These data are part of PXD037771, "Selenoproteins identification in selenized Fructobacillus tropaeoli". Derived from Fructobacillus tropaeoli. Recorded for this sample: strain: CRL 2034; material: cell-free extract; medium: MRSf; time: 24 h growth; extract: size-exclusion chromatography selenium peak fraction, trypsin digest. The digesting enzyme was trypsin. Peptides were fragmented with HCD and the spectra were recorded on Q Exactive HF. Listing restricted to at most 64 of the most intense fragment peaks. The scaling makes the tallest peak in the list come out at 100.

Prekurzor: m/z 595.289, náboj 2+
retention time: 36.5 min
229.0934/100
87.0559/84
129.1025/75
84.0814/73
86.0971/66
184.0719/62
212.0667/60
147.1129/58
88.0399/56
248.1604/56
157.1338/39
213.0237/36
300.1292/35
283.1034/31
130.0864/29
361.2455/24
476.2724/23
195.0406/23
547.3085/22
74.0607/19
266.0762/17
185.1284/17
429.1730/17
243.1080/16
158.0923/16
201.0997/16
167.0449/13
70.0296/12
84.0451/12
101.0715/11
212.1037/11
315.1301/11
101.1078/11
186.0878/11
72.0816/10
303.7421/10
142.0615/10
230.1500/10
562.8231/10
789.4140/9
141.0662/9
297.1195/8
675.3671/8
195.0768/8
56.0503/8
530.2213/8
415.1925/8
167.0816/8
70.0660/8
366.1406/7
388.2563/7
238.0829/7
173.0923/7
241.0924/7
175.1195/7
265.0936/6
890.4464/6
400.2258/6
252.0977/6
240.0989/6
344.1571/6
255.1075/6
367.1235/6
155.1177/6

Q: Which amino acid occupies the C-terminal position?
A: The residue is lysine (K).

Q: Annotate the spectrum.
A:
m/z 74.0607: T immonium
m/z 84.0451: Q-NH3 immonium
m/z 84.0814: K-NH3 immonium
m/z 86.0971: L/I immonium
m/z 87.0559: a1
m/z 88.0399: D immonium
m/z 101.0715: Q immonium
m/z 101.1078: K immonium
m/z 129.1025: y1-H2O
m/z 130.0864: y1-NH3
m/z 147.1129: y1
m/z 158.0923: int(NA-CO)
m/z 173.0923: int(AT)
m/z 186.0878: int(NA)
m/z 201.0997: a2
m/z 212.0667: b2-NH3
m/z 229.0934: b2
m/z 230.1500: y2-H2O
m/z 243.1080: int(NQ)
m/z 248.1604: y2
m/z 283.1034: b3-NH3
m/z 300.1292: b3
m/z 315.1301: int(QAD)
m/z 344.1571: int(TNQ)
m/z 361.2455: y3
m/z 415.1925: int(ATNQ)
m/z 429.1730: int(NQAD)
m/z 476.2724: y4
m/z 547.3085: y5
m/z 675.3671: y6
m/z 789.4140: y7

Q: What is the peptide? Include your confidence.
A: NNATNQADITK (confidence 0.90)

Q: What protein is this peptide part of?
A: Exopolysaccharide export protein/domain GumC/Wzc1 (GumC) (R53137_KAKDMLNK_00104, A0ABN9YNG7), residues 2750 to 2760.

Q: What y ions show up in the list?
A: y1, y2, y3, y4, y5, y6 and y7.

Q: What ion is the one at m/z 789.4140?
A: m/z 789.4140 represents y7, namely the last 7 residues (NQADITK), charge 1+.